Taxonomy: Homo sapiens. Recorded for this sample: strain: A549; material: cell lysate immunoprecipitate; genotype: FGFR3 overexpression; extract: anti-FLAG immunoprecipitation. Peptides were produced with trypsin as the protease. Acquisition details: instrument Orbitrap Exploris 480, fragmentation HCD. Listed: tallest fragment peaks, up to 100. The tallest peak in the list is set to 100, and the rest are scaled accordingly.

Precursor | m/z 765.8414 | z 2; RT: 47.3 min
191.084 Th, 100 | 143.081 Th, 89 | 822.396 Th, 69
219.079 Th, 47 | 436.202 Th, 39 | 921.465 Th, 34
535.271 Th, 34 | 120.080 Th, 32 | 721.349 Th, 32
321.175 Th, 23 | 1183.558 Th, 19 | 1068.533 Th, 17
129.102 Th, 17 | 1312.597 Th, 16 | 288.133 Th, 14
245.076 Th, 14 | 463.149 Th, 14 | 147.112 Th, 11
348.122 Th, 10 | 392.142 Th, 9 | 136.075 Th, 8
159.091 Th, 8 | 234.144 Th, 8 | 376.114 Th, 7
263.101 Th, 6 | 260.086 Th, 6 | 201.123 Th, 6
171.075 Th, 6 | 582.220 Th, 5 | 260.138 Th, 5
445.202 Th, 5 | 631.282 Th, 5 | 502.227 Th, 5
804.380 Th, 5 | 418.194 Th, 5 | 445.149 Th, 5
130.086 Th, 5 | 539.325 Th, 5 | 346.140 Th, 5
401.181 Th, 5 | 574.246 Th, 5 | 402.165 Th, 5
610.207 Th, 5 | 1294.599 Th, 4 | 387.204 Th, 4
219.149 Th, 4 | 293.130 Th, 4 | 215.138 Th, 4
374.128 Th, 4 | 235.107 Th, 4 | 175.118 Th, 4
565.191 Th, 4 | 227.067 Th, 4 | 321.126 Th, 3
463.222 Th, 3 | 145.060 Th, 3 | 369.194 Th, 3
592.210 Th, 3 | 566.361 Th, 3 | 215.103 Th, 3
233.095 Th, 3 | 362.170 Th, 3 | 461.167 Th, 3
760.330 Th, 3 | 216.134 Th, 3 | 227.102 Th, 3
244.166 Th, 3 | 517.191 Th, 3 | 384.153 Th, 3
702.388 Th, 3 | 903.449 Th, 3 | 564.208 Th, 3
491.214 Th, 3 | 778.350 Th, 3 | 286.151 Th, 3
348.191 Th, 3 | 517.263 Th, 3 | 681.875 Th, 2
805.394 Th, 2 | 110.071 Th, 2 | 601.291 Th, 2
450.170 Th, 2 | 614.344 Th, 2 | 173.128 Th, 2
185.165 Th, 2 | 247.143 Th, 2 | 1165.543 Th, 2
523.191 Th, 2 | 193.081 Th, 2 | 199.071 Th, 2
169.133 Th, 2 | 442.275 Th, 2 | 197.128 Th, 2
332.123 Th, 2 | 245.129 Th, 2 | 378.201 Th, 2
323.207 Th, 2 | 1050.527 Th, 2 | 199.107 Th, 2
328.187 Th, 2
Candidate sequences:
- SMEDFVTWVDSSK	99%
Elemental formula: C67H99N15O24S; Monoisotopic mass: 1529.6708 Da; Precursor mass error: -1.7 ppm; Bonds covered: 11 of 12; Protein match: U3 small nucleolar ribonucleoprotein protein IMP3 (IMP3, Q9NV31); Residues: 153-165; Protein's organism: Homo sapiens; Measured neutral mass: 1529.668 Da
Labelled peaks: 147.112 [y1] | 234.144 [y2] | 321.175 [y3] | 436.202 [y4] | 535.271 [y5] | 721.349 [y6] | 822.396 [y7] | 921.465 [y8] | 1068.533 [y9] | 1183.558 [y10] | 1312.597 [y11] | 219.079 [b2] | 348.122 [b3] | 463.149 [b4] | 129.102 [y1-H2O] | 130.086 [y1-NH3] | 216.134 [y2-H2O] | 418.194 [y4-H2O] | 517.263 [y5-H2O] | 804.380 [y7-H2O] | 903.449 [y8-H2O] | 1050.527 [y9-H2O] | 1165.543 [y10-H2O] | 1294.599 [y11-H2O] | 592.210 [b5-H2O] | 191.084 [a2] | 173.128 [internal VT-CO] | 201.123 [internal VT] | 215.103 [internal VD] | 219.149 [internal FV-CO] | 227.067 [internal ED-H2O] | 235.107 [internal DF-CO] | 245.076 [internal ED] | 247.143 [internal FV] | 260.138 [internal TW-CO] | 263.101 [internal DF] | 288.133 [internal TW] | 348.191 [internal FVT] | 362.170 [internal DFV] | 369.194 [internal VTW-H2O] | 376.114 [internal MED] | 387.204 [internal VTW] | 392.142 [internal EDF] | 401.181 [internal WVD] | 491.214 [internal EDFV] | 502.227 [internal TWVD] | 120.080 [imm(F)] | 159.091 [imm(W)]